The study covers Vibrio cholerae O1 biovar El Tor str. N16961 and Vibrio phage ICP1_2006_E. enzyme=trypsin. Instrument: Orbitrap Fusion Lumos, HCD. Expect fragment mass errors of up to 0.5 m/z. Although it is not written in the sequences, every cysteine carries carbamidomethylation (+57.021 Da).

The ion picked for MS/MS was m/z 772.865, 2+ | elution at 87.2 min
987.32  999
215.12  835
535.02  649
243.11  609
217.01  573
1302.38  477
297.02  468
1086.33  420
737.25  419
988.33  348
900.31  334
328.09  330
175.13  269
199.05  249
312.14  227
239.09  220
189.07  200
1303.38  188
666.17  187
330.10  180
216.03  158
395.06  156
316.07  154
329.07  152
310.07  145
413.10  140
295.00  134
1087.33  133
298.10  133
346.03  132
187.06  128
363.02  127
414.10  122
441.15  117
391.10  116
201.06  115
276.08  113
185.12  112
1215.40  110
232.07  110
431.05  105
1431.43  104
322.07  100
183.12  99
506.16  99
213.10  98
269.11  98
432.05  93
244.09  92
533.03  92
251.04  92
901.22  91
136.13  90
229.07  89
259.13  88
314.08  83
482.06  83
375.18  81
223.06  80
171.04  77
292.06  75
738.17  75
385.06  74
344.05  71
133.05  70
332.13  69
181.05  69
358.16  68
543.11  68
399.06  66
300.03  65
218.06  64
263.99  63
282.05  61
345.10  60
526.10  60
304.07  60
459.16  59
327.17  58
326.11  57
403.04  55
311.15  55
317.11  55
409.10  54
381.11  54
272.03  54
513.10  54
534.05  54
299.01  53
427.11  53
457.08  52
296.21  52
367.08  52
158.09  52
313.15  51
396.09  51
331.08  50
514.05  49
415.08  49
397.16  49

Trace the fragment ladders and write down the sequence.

The uncharged mass of the precursor at m/z 772.865 (2+) is 1543.715 Da.

The y series goes from the C-terminus, and its starting value is water plus a proton (19.018):
y1 175.13: +156.11 = R
y2 276.08: +100.95 = T
y3 375.18: +99.10 = V
y4 506.16: +130.98 = M
y5 666.17: +160.01 = C(+57.02)
y6 737.25: +71.08 = A
y7 900.31: +163.06 = Y
y8 987.32: +87.01 = S
y9 1086.33: +99.01 = V
y10 1215.40: +129.07 = E
y11 1302.38: +86.98 = S
y12 1431.43: +129.05 = E
Step from the last y ion to MH+: 113.29 = L/I

We read the b series from the N-terminus, starting from a proton (1.007):
b2 243.11: +242.10 = a gap (could be E + L/I, or K/Q + N, in either order)
b3 330.10: +86.99 = S
b4 459.16: +129.06 = E

The assignment is IESEVSYACMVTR, and calculation gives its mass as 1543.701 Da. The steps do not tell L from I, so the letters chosen there are not shown by the ladders.

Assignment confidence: 0.99
Peak annotations:
Imm-Y	136.13
y1-NH3	158.09
y1	175.13
a2	215.12
b2	243.11
y2-NH3	259.13
y2	276.08
b3-H2O	312.14
b3	330.10
y3-NH3	358.16
y3	375.18
a4	431.05
b4-H2O	441.15
b4	459.16
y4	506.16
y5	666.17
y6	737.25
y6 M+1	738.17
y7	900.31
y7 M+1	901.22
y8	987.32
y8 M+1	988.33
y9	1086.33
y9 M+1	1087.33
y10	1215.40
y11	1302.38
y11 M+1	1303.38
y12	1431.43